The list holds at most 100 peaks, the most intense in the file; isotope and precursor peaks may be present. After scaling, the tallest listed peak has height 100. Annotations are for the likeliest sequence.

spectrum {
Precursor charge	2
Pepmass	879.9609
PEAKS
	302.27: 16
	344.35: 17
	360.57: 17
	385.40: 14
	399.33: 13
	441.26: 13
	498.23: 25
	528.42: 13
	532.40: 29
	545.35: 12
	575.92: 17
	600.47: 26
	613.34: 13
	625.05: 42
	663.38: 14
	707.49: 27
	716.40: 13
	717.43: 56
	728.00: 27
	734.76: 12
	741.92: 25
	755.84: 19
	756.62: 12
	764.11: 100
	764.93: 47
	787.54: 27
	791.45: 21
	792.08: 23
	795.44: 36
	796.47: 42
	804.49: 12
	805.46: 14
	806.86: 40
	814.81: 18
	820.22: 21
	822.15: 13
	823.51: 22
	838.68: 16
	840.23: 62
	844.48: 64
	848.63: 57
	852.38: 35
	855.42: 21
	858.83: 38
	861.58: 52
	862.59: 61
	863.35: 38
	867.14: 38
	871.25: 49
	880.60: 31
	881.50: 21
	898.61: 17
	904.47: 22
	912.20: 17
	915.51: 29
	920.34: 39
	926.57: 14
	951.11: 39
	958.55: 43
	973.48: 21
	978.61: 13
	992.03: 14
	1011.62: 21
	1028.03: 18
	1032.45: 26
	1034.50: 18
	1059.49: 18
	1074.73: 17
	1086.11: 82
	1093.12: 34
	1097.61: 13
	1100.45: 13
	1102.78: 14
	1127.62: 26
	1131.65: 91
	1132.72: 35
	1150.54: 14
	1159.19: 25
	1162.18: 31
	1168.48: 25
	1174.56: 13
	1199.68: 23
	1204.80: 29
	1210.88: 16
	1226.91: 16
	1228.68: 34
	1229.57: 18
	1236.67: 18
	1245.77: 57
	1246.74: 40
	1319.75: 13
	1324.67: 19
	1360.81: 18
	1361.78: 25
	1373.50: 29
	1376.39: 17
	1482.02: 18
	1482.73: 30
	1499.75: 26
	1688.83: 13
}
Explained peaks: y(8) at 844.48, y(9) +E at 973.48, y(10) +T at 1074.73, y(11) +G at 1131.65, y(12) +N at 1245.77, y(14)²⁺ +GE at 716.40, b(4) at 385.40, b(9) at 915.51, b(12) +AEI at 1228.68, b(15) +TAV at 1499.75, b(11)-H2O at 1097.61, b(15)-NH3 at 1482.73, parent-H2O²⁺ at 871.25, y(11) M+1 at 1132.72, b(12) M+1 at 1229.57, y(12) M+1 at 1246.74
Candidate: VDLGENGTEAEITAVIK (0.99)
Mods: none; Calculated mass: 1757.9047 Da; Precursor error: +1.4 ppm; Matched intensity: 20%; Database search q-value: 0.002; Neutral mass: 1757.907 Da; Residues whose order the peaks leave open: V1-L3, A10-I12, T13-V15, I16-K17

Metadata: Species listed for the study: Bathymodiolus thermophilus and Bathymodiolus azoricus. Sample conditions: material: gill tissue. The peptides result from digestion with trypsin. Fragments were measured at unit resolution, so match them within 0.5 m/z.